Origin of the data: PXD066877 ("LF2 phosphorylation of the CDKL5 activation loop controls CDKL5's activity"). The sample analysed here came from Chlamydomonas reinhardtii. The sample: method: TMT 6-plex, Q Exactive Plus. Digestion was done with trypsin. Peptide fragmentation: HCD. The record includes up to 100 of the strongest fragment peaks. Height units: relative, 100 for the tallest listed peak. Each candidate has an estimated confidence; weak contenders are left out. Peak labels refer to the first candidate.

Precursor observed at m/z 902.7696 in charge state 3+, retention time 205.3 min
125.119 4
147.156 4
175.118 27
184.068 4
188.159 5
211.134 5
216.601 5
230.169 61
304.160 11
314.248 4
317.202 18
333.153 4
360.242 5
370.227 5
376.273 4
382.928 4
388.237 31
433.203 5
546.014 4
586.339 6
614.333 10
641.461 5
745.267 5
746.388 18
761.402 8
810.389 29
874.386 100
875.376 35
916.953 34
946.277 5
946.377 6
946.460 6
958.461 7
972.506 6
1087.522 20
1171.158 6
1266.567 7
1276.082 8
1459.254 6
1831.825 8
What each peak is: 175.12 y1 +R, 304.16 y2 +Q[+0.9840], 433.20 y3 +E, 874.39 y7, 810.39 y12²⁺, 317.20 b1 +[+229.1629]-S, 388.24 b2 +A, 614.33 b4 +PE, 761.40 b5 +F, 972.51 b7 +NP, 1087.52 b8 +D, 916.95 b13²⁺, 370.23 b2-H2O, 360.24 a2, 586.34 a4, 230.17 whole tag
Match: [+229.1629]-SAPEFNPDGSEK[+229.1629]DPQSEEQ[+0.9840]R (high, 99%)
PTMs: a TMT 6/10/11-plex tag on the N-terminus, a TMT 6/10/11-plex tag on K12 and deamidation on Q19 | Calculated mass: 2705.2822 Da | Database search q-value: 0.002 | From protein: Flagellar associated protein (CHLRE_14g614850v5, A0A2K3CXH6) | Residues the ladder does not order: P3-E4, N6-P7, G9-D13, P14-E17